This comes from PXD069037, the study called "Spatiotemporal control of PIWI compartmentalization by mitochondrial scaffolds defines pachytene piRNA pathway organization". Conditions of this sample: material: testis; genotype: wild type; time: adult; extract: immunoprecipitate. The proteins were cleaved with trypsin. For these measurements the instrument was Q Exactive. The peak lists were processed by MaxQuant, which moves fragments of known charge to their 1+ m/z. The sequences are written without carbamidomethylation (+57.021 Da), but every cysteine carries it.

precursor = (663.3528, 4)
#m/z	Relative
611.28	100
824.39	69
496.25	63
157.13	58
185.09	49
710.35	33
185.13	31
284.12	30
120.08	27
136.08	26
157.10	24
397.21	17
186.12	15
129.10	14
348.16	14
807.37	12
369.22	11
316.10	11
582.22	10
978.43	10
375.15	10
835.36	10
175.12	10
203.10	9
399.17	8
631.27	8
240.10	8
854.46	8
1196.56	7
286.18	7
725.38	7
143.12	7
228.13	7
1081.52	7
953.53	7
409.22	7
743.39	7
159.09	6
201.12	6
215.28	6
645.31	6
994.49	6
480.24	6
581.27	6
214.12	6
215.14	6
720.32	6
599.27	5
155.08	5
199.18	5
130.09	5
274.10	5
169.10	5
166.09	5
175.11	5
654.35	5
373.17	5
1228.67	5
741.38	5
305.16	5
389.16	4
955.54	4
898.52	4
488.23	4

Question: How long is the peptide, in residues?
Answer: 25 amino acid residues.

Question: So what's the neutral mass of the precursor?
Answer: Using (m/z − 1.00728) × 4, the mass is 2649.382 Da.

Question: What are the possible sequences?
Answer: ALTTGDISLVKELLDSGINVDSSFR (near certain, 99%)

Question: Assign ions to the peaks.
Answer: 409.22 -> y3, 496.25 -> y4, 611.28 -> y5, 710.35 -> y6, 824.39 -> y7, 994.49 -> y9, 1196.56 -> y11, 185.13 -> b2, 286.18 -> b3, 1228.67 -> b12, 305.16 -> y2-NH3, 807.37 -> y7-NH3, 369.22 -> b4-H2O, 654.35 -> b7-H2O, 741.38 -> b8-H2O, 854.46 -> b9-H2O, 953.53 -> b10-H2O, 157.13 -> a2, 175.11 -> internal TT-CO, 185.09 -> internal TT-H2O, 186.12 -> internal NV-CO, 201.12 -> internal IS, 203.10 -> internal TT, 214.12 -> internal NV, 215.14 -> internal LT, 228.13 -> internal IN, 274.10 -> internal TGD, 373.17 -> internal GDIS, 375.15 -> internal TTGD, 120.08 -> immonium F

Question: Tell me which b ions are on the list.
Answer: b2, b3 and b12.

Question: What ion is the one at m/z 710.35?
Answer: m/z 710.35 is due to y6, that is, the last 6 residues (VDSSFR), charge 1+.

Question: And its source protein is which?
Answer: Ankyrin repeat, SAM and basic leucine zipper domain-containing protein 1 (Asz1, Q8VD46), residues 53 to 77.

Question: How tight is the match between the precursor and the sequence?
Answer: Since the calculated m/z is 663.3538, the error works out to -1.5 ppm.